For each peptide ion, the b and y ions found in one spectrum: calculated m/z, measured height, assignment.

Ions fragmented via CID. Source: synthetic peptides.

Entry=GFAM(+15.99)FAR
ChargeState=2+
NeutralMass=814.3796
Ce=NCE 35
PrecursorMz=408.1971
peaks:
641.28 ... 100 (b6) | 611.30 ... 999 (y5) | 570.24 ... 70 (b5) | 540.26 ... 340 (y4) | 423.17 ... 100 (b4)
393.22 ... 280 (y3) | 379.69 ... 200 (y6 2+) | 306.15 ... 619 (y5 2+) | 276.13 ... 160 (b3) | 270.63 ... 20 (y4 2+)
246.16 ... 100 (y2) | 205.10 ... 350 (b2) | 175.12 ... 110 (y1)

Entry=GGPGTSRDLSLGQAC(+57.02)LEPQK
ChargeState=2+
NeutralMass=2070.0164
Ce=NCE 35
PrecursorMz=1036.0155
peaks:
1701.86 ... 70 (y15) | 1699.81 ... 999 (b17) | 1570.76 ... 150 (b16) | 1458.73 ... 70 (y13) | 1457.68 ... 80 (b15)
1343.70 ... 160 (y12) | 1297.65 ... 150 (b14) | 1230.61 ... 100 (y11) | 1226.61 ... 150 (b13) | 1143.58 ... 110 (y10)
1098.55 ... 60 (b12) | 1041.53 ... 50 (b11) | 1007.50 ... 30 (y19 2+) | 978.99 ... 100 (y18 2+) | 973.48 ... 50 (y8)
962.96 ... 50 (b19 2+) | 930.47 ... 30 (y17 2+) | 928.45 ... 80 (b10) | 901.96 ... 20 (y16 2+) | 898.93 ... 20 (b18 2+)
851.43 ... 30 (y15 2+) | 850.41 ... 30 (b17 2+) | 845.42 ... 90 (y7) | 841.42 ... 130 (b9) | 807.92 ... 20 (y14 2+)
774.38 ... 90 (y6) | 729.87 ... 50 (y13 2+) | 728.33 ... 220 (b8) | 672.35 ... 20 (y12 2+) | 615.81 ... 20 (y11 2+)
614.35 ... 50 (y5) | 613.31 ... 30 (b7) | 501.27 ... 60 (y4) | 457.20 ... 40 (b6) | 372.22 ... 300 (y3)

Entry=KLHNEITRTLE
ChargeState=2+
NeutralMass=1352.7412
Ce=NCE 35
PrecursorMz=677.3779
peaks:
1225.65 ... 110 (y10) | 1206.70 ... 30 (b10) | 1112.57 ... 230 (y9) | 1093.61 ... 10 (b9) | 992.56 ... 40 (b8)
975.51 ... 669 (y8) | 861.47 ... 310 (y7) | 836.46 ... 40 (b7) | 735.41 ... 70 (b6) | 732.43 ... 290 (y6)
622.33 ... 80 (b5) | 619.34 ... 210 (y5) | 613.33 ... 370 (y10 2+) | 603.85 ... 759 (b10 2+) | 556.79 ... 999 (y9 2+)
547.31 ... 260 (b9 2+) | 518.29 ... 110 (y4) | 496.79 ... 90 (b8 2+) | 493.29 ... 30 (b4) | 488.26 ... 40 (y8 2+)
431.24 ... 20 (y7 2+) | 379.25 ... 90 (b3) | 368.21 ... 20 (b6 2+) | 362.19 ... 40 (y3) | 310.17 ... 10 (y5 2+)
261.14 ... 20 (y2) | 242.19 ... 30 (b2)

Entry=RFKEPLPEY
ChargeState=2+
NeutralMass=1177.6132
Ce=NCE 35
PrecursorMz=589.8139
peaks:
997.55 ... 10 (b8) | 875.45 ... 10 (y7) | 771.45 ... 999 (b6) | 658.37 ... 30 (b5) | 618.31 ... 50 (y5)
561.31 ... 130 (b4) | 499.28 ... 380 (b8 2+) | 434.76 ... 50 (b7 2+) | 432.27 ... 50 (b3) | 408.18 ... 619 (y3)
386.23 ... 30 (b6 2+) | 329.69 ... 40 (b5 2+) | 311.12 ... 20 (y2) | 304.18 ... 10 (b2)

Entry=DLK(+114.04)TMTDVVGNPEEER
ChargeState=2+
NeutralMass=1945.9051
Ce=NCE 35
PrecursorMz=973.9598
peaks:
1772.80 ... 10 (b15) | 1643.76 ... 20 (b14) | 1514.72 ... 20 (b13) | 1476.66 ... 260 (y13) | 1375.62 ... 140 (y12)
1288.62 ... 200 (b11) | 1244.58 ... 230 (y11) | 1174.58 ... 80 (b10) | 1143.53 ... 190 (y10) | 1117.56 ... 320 (b9)
1028.50 ... 190 (y9) | 1018.49 ... 150 (b8) | 929.43 ... 430 (y8) | 919.42 ... 80 (b7) | 916.45 ... 140 (y15 2+)
859.90 ... 140 (y14 2+) | 830.36 ... 999 (y7) | 804.39 ... 70 (b6) | 773.34 ... 180 (y6) | 703.34 ... 60 (b5)
659.30 ... 719 (y5) | 622.79 ... 10 (y11 2+) | 572.30 ... 60 (b4) | 562.25 ... 10 (y4) | 471.26 ... 140 (b3)
433.20 ... 50 (y3) | 304.16 ... 40 (y2)